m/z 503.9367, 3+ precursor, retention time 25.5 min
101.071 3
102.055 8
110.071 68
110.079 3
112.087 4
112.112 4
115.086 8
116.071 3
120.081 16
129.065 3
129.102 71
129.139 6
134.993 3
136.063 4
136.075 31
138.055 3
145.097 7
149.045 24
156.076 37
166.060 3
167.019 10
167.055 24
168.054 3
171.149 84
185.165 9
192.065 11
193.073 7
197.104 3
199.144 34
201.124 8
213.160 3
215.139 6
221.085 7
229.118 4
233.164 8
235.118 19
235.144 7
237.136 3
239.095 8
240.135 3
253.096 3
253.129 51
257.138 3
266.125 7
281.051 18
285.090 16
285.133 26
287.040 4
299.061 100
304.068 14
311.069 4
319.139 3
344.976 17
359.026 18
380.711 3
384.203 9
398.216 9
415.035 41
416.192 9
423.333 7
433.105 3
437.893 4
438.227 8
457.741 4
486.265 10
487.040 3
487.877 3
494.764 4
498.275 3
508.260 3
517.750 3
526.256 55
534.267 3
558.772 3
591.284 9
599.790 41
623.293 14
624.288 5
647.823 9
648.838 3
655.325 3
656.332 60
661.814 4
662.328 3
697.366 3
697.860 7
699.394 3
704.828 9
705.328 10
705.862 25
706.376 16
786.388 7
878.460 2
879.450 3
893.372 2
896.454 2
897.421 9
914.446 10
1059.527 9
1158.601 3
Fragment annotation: 101.071 is immonium Q; 110.071 is immonium H; 120.081 is immonium F; 136.075 is immonium Y; 156.076 is y1; 171.149 is a2; 185.165 is internal VI-28; 199.144 is b2; 213.160 is internal VI; 235.118 is y2-18; 253.129 is y2; 257.138 is internal FH-28; 266.125 is internal HQ; 285.133 is internal FH; 398.216 is internal IFH; 416.192 is y3; 437.893 is y10(3+); 508.260 is internal HQNK; 526.256 is y8(2+); 534.267 is internal NKQY; 599.790 is y9(2+); 647.823 is y10-17(2+); 656.332 is y10(2+); 705.862 is y11(2+); 786.388 is y6; 897.421 is y7-17; 914.446 is y7
Proposed peptide: VVIFHQNKQYPH
Confidence: 0.99
Formula: C71H104N20O17 | Theoretical neutral mass: 1508.7888 Da | Share of listed intensity explained: 49% | Bonds covered: 9 of 11 | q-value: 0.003 | Observed mass: 1508.788 Da | Order not fixed by the main ion series: N7-Q9

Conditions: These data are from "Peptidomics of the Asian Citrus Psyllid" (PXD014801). The sample material stems from Diaphorina citri. Note that the peptides were measured with no protease digestion. Note that the instrument was Orbitrap Fusion Lumos.